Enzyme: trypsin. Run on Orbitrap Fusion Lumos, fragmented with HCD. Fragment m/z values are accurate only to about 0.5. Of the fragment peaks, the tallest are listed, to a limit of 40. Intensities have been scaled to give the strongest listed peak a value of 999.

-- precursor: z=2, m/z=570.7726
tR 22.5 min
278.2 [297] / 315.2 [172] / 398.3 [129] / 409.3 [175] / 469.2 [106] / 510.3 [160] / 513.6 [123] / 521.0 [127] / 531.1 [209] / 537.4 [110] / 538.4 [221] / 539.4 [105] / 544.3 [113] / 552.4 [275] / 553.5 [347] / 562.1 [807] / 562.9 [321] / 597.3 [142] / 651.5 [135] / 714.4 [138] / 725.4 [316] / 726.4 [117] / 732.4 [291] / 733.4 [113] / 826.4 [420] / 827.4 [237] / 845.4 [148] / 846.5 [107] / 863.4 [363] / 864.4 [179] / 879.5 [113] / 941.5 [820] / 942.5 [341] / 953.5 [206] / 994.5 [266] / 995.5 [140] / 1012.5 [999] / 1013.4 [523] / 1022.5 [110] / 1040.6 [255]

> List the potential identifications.
KADTGASTMMK 99%

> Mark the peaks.
y2 at 278.2; y3 at 409.3; y4 at 510.3; y5 at 597.3; y7 at 725.4; y8 at 826.4; y9 at 941.5; y10 at 1012.5; b3 at 315.2; b6 at 544.3; b8 at 732.4; b9 at 863.4; b10 at 994.5; b4-H2O at 398.3; b8-H2O at 714.4; b9-H2O at 845.4; precursor-H2O++ at 562.1; y7 isotope at 726.4; b8 isotope at 733.4; y8 isotope at 827.4; b9 isotope at 864.4; y9 isotope at 942.5; y10 isotope at 1013.4

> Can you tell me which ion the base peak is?
Peak at m/z 1012.5, assigned y10: the last 10 residues (ADTGASTMMK), charge 1+.

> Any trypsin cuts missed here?
1 found, after K1.